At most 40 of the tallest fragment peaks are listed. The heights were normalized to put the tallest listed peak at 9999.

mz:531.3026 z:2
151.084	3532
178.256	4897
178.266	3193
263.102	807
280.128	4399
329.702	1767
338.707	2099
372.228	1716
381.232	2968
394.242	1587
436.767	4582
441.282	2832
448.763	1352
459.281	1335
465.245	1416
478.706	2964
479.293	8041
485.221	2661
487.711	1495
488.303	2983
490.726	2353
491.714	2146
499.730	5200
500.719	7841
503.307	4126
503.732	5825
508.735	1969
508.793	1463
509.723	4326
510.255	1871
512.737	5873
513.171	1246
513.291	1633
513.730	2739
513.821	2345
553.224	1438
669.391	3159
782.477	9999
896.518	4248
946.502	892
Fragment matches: 280.13 -> y2, 441.28 -> b4, 669.39 -> b6, 782.48 -> b7, 896.52 -> b8, 448.76 -> b8^2, 263.10 -> y2-NH3
First choice: KVNVDIINF
Chance of being right: 0.70

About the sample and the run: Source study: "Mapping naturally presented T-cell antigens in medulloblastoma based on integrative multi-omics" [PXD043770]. The sample was sourced from Homo sapiens. The sample: material: brain tumor tissue; clinical group: medulloblastoma; extract: HLA class I immunoprecipitation (W6/32). Measurement was carried out with no protease digestion. Recorded with CID fragmentation (instrument: Orbitrap Fusion Lumos).